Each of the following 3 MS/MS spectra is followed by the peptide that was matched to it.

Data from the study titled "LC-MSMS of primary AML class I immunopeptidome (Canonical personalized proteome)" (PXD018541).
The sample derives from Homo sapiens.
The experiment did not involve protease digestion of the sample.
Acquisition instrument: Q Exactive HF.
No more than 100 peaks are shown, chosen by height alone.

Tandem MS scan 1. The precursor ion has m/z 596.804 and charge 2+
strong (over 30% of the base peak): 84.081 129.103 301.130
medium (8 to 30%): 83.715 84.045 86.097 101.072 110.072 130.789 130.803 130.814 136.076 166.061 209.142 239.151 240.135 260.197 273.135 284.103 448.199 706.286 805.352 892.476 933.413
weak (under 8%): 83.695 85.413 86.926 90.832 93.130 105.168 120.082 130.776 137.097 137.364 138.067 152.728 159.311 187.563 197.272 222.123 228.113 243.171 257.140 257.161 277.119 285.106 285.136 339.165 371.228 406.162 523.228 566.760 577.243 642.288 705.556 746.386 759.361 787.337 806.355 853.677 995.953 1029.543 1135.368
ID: YHFEEVQKL
Confidence in the match: very high
Explained peaks: b2 (301.130) | immonium K-NH3 (84.081) | y2 (260.197) | y7 (892.476) | immonium H (110.072) | b6 (805.352) | b5 (706.286) | immonium L/I (86.097) | immonium Q (101.072) | a2 (273.135) | b3 (448.199) | immonium Y (136.076) | immonium E-H2O (84.045) | b7 (933.413) | internal FEE (406.162) | y2-NH3 (243.171) | y3-NH3 (371.228) | b6-H2O (787.337) | b4 (577.243) | y8 (1029.543) | immonium F (120.082) | b6 M+1 (806.355)

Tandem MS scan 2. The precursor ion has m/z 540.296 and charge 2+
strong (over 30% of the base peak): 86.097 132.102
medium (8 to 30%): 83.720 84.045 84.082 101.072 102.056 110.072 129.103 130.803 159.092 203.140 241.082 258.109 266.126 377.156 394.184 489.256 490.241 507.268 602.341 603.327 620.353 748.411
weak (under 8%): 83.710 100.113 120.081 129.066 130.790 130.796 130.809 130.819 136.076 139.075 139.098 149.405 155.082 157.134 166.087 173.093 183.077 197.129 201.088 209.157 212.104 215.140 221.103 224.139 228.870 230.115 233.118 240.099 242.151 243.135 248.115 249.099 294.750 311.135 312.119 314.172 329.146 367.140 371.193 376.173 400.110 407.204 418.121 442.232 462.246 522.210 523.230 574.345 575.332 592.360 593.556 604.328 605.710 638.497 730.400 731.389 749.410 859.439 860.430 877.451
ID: QHQLIQEAL
Confidence in the match: very high
Explained peaks: immonium L/I (86.097) | y1 (132.102) | immonium E (102.056) | a1 (101.072) | b4-NH3 (490.241) | immonium E-H2O (84.045) | b5 (620.353) | y2 (203.140) | b4 (507.268) | b4-H2O (489.256) | b3-NH3 (377.156) | internal QE (258.109) | b2 (266.126) | b3 (394.184) | b5-NH3 (603.327) | immonium H (110.072) | b6 (748.411) | b5-H2O (602.341) | b3-H2O (376.173) | b7-NH3 (860.430) | b2-H2O (248.115) | internal QL (242.151) | b6-NH3 (731.389) | internal QEA (329.146) | b2-NH3 (249.099) | b7 (877.451) | internal QE-H2O (240.099) | b7-H2O (859.439) | b6-H2O (730.400) | internal EA (201.088) | y4-H2O (442.232) | internal EA-CO (173.093) | y3-H2O (314.172) | a5 (592.360) | internal QEA-H2O (311.135) | b6 M+1 (749.410) | internal QE-CO (230.115) | internal IQE (371.193) | b5-NH3 M+1 (604.328) | internal EA-H2O (183.077)

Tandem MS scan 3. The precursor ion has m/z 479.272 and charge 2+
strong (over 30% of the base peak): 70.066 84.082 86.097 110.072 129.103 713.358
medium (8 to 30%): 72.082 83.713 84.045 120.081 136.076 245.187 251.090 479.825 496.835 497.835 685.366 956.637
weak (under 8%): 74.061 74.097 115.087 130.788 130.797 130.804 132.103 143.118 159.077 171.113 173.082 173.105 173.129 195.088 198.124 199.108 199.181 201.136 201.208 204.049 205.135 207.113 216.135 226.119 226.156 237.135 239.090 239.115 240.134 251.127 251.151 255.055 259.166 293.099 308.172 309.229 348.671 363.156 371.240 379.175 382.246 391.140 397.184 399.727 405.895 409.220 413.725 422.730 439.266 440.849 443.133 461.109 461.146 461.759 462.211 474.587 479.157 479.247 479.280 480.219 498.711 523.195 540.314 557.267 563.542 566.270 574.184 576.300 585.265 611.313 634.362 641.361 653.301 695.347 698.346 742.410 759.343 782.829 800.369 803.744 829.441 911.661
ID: KSTTTGHLI
Confidence in the match: very high
Explained peaks: immonium K-NH3 (84.082) | immonium L/I (86.097) | b7 (713.358) | immonium H (110.072) | a7 (685.366) | y2 (245.187) | y8 (829.441) | y1 (132.103) | immonium T (74.061) | b6 (576.300) | b2-H2O (198.124) | y7 (742.410) | y3 (382.246) | b7-H2O (695.347) | y6 (641.361) | b8++ (413.725) | internal TGHL (409.220) | internal GHL (308.172) | internal TTGH (397.184) | y5 (540.314) | b2-NH3 (199.108) | b2 (216.135) | b7-NH3++ (348.671) | y4 (439.266)